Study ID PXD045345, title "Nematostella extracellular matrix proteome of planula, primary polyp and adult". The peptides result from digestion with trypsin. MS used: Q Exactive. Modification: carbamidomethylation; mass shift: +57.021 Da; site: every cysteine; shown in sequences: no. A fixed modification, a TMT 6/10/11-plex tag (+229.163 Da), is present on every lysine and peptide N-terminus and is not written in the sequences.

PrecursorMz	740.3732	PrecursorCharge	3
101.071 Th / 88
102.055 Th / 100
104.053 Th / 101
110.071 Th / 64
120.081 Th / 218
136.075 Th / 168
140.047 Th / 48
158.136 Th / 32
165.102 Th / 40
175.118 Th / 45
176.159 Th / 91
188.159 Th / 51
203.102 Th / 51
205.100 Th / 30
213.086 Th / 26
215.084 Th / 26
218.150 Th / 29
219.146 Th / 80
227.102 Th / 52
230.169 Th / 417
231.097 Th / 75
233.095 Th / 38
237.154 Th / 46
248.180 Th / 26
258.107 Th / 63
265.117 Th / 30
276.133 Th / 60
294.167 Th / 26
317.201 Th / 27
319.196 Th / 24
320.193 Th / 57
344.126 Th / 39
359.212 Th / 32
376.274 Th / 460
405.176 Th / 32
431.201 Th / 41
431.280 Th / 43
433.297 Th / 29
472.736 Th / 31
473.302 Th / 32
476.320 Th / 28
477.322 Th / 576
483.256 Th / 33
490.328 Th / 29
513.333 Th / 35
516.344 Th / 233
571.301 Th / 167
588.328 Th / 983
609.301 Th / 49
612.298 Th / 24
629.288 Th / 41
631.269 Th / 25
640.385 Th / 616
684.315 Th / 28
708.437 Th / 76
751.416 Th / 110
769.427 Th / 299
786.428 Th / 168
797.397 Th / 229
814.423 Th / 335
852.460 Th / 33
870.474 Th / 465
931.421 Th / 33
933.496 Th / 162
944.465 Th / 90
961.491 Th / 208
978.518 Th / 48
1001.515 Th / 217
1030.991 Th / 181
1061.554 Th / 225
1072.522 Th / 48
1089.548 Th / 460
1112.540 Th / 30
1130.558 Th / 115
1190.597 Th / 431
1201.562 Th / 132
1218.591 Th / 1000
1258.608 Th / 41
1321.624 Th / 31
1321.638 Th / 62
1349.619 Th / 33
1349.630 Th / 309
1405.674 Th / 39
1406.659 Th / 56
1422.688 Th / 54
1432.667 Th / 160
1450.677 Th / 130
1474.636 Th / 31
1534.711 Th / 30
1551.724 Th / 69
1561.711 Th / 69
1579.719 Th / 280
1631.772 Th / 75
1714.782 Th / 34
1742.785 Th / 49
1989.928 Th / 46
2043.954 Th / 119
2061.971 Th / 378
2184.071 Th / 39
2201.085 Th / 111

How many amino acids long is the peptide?
It has 14 residues.

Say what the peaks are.
376.274 → y(1) +K
477.322 → y(2) +T
640.385 → y(3) +Y
769.427 → y(4) +E
870.474 → y(5) +T
1001.515 → y(6) +M
1130.558 → y(7) +E
1258.608 → y(8) +Q
1405.674 → y(9) +F
1534.711 → y(10) +E
1631.772 → y(11) +P
317.201 → b(1) +S
473.302 → b(2) +R
237.154 → b(2)^2
588.328 → b(3) +D
814.423 → b(5) +PE
961.491 → b(6) +F
1089.548 → b(7) +Q
1218.591 → b(8) +E
1349.630 → b(9) +M
1450.677 → b(10) +T
1579.719 → b(11) +E
1742.785 → b(12) +Y
751.416 → y(4)-18
852.460 → y(5)-18
1112.540 → y(7)-18
571.301 → b(3)-17
797.397 → b(5)-17
944.465 → b(6)-17
472.736 → b(6)-17^2
1072.522 → b(7)-17
1201.562 → b(8)-17
1432.667 → b(10)-18
1561.711 → b(11)-18
786.428 → a(5)
933.496 → a(6)
1061.554 → a(7)
1190.597 → a(8)
1321.638 → a(9)
1422.688 → a(10)
1551.724 → a(11)
1714.782 → a(12)
203.102 → internal TE-28
205.100 → internal MT-28
213.086 → internal DP
215.084 → internal MT-18
227.102 → internal PE
231.097 → internal TE
233.095 → internal MT
258.107 → internal QE
265.117 → internal YT
276.133 → internal FQ
405.176 → internal EFQ
631.269 → internal PEFQE
101.071 → Imm-Q
102.055 → Imm-E
104.053 → Imm-M
120.081 → Imm-F
136.075 → Imm-Y
230.169 → whole tag

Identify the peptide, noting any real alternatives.
SRDPEFQEMTEYTK
P(correct): 0.99

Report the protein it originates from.
PX domain-containing protein (NEMVEDRAFT_v1g87802, A7RNQ3), residues 172 to 185.